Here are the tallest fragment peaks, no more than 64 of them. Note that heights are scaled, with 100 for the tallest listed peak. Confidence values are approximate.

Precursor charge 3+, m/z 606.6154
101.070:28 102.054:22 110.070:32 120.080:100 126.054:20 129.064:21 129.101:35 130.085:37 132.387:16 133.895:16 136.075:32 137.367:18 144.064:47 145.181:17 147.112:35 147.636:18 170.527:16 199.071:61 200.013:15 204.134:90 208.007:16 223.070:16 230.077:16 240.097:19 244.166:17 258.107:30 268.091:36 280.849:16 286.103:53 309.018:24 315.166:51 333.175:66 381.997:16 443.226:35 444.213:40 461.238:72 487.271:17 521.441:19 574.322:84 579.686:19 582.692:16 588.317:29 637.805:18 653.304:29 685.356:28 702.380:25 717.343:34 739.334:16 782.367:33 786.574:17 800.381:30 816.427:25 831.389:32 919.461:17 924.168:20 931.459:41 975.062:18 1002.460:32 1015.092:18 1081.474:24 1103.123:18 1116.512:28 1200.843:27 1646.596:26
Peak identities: 120.080: imm F, 204.134: y2, 574.322: y5, 461.238: y4, 333.175: y3, 286.103: b2, 315.166: y3-H2O, 144.064: a1, 931.459: y8, 444.213: b7 2+, 130.085: y1-NH3, 268.091: b2-H2O, 147.112: y1, 443.226: y4-H2O, 129.101: y1-H2O, 782.367: b6-H2O, 800.381: b6, 258.107: a2, 653.304: b5, 101.070: imm Q, 685.356: y6-NH3, 816.427: y7, 702.380: y6, 102.054: imm E, 230.077: int DN
What it could be: {"(+42.01)-ENPRNFSDNQLQEGK": "99%"}
Mods: acetylation on the N-terminus | Error: -5.3 ppm | Intensity explained: 56% | Backbone bonds with an ion: 11 of 14 | Protein's organism: Homo sapiens | Residues whose order the peaks leave open: E1-N2, P3-N5

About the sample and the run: Sample organism: Homo sapiens. The peptides result from digestion with trypsin. Fragment ions were generated by HCD.